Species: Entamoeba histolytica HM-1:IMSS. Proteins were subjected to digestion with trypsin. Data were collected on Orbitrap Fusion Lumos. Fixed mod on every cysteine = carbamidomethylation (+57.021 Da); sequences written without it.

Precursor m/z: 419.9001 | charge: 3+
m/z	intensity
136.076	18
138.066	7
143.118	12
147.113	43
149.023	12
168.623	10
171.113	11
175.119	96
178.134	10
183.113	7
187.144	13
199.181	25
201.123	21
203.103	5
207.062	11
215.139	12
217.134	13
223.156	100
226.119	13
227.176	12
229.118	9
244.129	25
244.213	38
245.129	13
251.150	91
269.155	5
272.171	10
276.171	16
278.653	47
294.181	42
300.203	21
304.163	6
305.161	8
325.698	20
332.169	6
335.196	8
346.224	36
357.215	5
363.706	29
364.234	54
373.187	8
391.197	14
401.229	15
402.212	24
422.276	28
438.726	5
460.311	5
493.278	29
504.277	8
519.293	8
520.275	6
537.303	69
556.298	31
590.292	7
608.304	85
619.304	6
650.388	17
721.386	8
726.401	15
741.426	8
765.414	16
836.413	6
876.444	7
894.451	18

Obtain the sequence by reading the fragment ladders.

At charge 3+, a precursor m/z of 419.9001 gives a neutral mass of 1256.678 Da.

We read the y series from the C-terminus, starting from water plus a proton (19.018):
y1 147.113: +128.095 = K
y2 294.181: +147.068 = F
y3 422.276: +128.095 = K
y4 537.303: +115.027 = D
y5 650.388: +113.085 = L/I
y6 765.414: +115.026 = D
y7 894.451: +129.037 = E
Step from the last y ion to MH+: 363.23 = a gap, left open

b ladder, read from the N-terminal end, beginning with a proton (1.007):
b2 251.150: +250.143 = possibly H + L/I (order not shown)
b3 364.234: +113.084 = L/I
b4 493.278: +129.044 = E
b5 608.304: +115.026 = D
b6 721.386: +113.082 = L/I
b7 836.413: +115.027 = D
From the final b ion to the full peptide (MH+, water subtracted): 403.26 = a gap, left open

These singly charged ions give only part of the sequence: [gap 250.143]LEDLDKFK. Each L may be isoleucine.

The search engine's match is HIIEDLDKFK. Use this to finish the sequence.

The gap of 250.143 is HI, calculated 250.143.
The whole peptide comes to 1256.676 Da, against 1256.678 measured.

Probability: 99%
Marked peaks: 147.113 -> y(1) | 294.181 -> y(2) | 422.276 -> y(3) | 537.303 -> y(4) | 269.155 -> y(4)^2 | 650.388 -> y(5) | 325.698 -> y(5)^2 | 765.414 -> y(6) | 894.451 -> y(7) | 504.277 -> y(8)^2 | 251.150 -> b(2) | 364.234 -> b(3) | 493.278 -> b(4) | 608.304 -> b(5) | 721.386 -> b(6) | 836.413 -> b(7) | 556.298 -> b(9)^2 | 276.171 -> y(2)-H2O | 519.293 -> y(4)-H2O | 520.275 -> y(4)-NH3 | 876.444 -> y(7)-H2O | 438.726 -> y(7)-H2O^2 | 346.224 -> b(3)-H2O | 590.292 -> b(5)-H2O | 223.156 -> a(2) | 199.181 -> II-CO internal | 201.123 -> DL-CO internal | 227.176 -> II internal | 229.118 -> DL internal | 244.129 -> DK internal | 357.215 -> LDK internal | 391.197 -> DKF internal